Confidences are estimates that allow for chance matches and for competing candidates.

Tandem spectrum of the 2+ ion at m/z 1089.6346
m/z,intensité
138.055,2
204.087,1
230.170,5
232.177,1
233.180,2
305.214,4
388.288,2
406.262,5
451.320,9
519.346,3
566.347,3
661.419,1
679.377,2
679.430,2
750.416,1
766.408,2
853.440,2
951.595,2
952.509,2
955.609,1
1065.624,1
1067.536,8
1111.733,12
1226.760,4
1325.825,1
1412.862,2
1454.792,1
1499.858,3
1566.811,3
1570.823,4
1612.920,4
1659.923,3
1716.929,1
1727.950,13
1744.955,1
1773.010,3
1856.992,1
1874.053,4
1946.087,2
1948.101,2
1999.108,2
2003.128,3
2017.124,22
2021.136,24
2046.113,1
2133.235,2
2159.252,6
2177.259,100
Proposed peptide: [TMTpro]-TIC[Carbamidomethyl]SSVDK[TMTpro]LDK[TMTpro]
Estimated confidence: 0.99
Elemental formula: C76[13C]21H167N17[15N]6O29S | Monoisotopic mass: 2177.2547 Da | Explained intensity: 30% | Bond coverage: 10 of 10 | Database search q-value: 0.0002 | Observed mass: 2177.255 Da
Annotated peaks: b10 = 1727.950, y4 = 1111.733, y1 = 451.320, b7 = 1067.536, b1 = 406.262, b9 = 1612.920, tag ion = 305.214, y5 = 1226.760, b2 = 519.346, y10 = 1773.010, y9 = 1659.923, y2 = 566.347, y3 = 679.430, b3 = 679.377, y7 = 1412.862, b5 = 853.440, b6 = 952.509, b4 = 766.408, y6 = 1325.825, y3-H2O = 661.419, b8(2+) = 750.416

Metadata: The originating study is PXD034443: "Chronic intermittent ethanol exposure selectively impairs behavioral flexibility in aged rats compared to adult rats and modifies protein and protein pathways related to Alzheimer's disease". The biological material was derived from Rattus norvegicus. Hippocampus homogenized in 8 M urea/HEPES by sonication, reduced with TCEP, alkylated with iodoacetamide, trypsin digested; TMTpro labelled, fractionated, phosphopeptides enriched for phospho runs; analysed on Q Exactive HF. The sample: material: hippocampus; time: aged (70 weeks old at start); tmt mix: ethanol gavage and water gavage rats; fraction: 8. Protease used: trypsin. For these measurements the instrument was Q Exactive HF.